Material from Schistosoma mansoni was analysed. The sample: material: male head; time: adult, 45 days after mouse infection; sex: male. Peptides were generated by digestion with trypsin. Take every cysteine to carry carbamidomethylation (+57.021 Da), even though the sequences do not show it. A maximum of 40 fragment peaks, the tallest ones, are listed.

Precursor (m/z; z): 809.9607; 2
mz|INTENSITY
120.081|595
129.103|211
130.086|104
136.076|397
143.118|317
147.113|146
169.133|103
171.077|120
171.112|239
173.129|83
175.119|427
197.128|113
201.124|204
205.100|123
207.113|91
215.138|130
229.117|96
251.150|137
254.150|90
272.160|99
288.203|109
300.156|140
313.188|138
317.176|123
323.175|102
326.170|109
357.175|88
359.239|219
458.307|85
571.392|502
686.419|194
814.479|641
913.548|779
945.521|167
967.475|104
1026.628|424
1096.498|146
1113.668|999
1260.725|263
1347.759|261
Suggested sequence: GITSFSLVQDLVAIR
Match confidence: 99%
Mods: none
Formula: C73H123N19O22
Mass error: -1.3 ppm
Ion assignments: Imm-F at 120.081 | a2 at 143.118 | b2 at 171.112 | int. SL-CO at 173.129 | y1 at 175.119 | int. IT-H2O at 197.128 | int. SL at 201.124 | int. IT at 215.138 | int. DL at 229.117 | b3-H2O at 254.150 | b3 at 272.160 | y2 at 288.203 | int. QDL at 357.175 | y3 at 359.239 | y4 at 458.307 | y5 at 571.392 | y6 at 686.419 | y7 at 814.479 | y8 at 913.548 | y9 at 1026.628 | y10 at 1113.668 | y11 at 1260.725 | y12 at 1347.759